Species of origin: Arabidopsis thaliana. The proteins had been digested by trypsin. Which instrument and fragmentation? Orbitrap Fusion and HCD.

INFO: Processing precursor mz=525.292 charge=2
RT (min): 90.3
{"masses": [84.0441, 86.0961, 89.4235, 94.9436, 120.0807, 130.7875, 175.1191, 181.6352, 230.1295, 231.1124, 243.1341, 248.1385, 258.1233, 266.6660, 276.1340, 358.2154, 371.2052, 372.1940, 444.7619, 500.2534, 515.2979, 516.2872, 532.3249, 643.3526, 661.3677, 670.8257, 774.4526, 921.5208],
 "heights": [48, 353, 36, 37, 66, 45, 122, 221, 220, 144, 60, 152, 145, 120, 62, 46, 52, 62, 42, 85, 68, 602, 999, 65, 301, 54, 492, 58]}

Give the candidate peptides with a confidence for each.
{"QFLEPFLR": "99%"}

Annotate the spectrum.
175.1191 y1; 532.3249 y4; 266.6660 y4(2+); 661.3677 y5; 774.4526 y6; 921.5208 y7; 276.1340 b2; 515.2979 y4-NH3; 643.3526 y5-H2O; 258.1233 b2-H2O; 371.2052 b3-H2O; 372.1940 b3-NH3; 500.2534 b4-H2O; 248.1385 a2; 516.2872 p-H2O(2+); 243.1341 internal LE; 358.2154 internal PFL; 84.0441 imm E-H2O; 86.0961 imm L/I; 120.0807 imm F

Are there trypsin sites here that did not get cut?
Count: 0.

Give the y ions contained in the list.
y1, y4, y5, y6 and y7.

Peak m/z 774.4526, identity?
Peak at m/z 774.4526, assigned y6: the last 6 residues (LEPFLR), charge 1+.

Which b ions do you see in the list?
b2.